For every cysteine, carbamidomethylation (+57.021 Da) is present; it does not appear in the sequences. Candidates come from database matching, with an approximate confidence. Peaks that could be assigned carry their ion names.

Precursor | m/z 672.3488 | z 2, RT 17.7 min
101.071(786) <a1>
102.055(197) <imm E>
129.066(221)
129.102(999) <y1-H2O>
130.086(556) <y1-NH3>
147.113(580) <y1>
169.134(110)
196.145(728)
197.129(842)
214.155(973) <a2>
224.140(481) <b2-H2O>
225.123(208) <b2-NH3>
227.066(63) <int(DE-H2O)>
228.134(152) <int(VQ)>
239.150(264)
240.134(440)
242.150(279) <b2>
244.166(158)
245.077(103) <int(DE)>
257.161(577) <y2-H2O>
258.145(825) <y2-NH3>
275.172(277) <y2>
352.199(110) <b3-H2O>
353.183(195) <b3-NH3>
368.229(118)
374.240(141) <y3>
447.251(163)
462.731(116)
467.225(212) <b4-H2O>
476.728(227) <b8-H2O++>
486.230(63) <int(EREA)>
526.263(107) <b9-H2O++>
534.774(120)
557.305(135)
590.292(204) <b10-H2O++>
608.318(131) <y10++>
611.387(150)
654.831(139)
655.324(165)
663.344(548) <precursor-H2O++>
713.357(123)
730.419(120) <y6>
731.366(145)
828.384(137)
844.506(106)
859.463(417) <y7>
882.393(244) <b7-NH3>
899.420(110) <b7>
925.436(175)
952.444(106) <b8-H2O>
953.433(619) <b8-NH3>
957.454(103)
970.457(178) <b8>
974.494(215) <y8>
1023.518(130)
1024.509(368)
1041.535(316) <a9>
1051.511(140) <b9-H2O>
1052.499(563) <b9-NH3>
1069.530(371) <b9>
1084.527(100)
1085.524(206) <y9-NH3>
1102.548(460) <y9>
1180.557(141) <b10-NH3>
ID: QLQDEREAVQK (very strong)
Modified residues: none
Mass error: -0.8 ppm
Share of listed intensity explained: 72%
Precursor neutral mass: 1342.683 Da

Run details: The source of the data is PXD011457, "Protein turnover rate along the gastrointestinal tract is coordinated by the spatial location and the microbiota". Taxon: Mus musculus. Recorded for this sample: fraction: SAX fraction pH 11. The protease used was trypsin. Method used for fragmentation: HCD.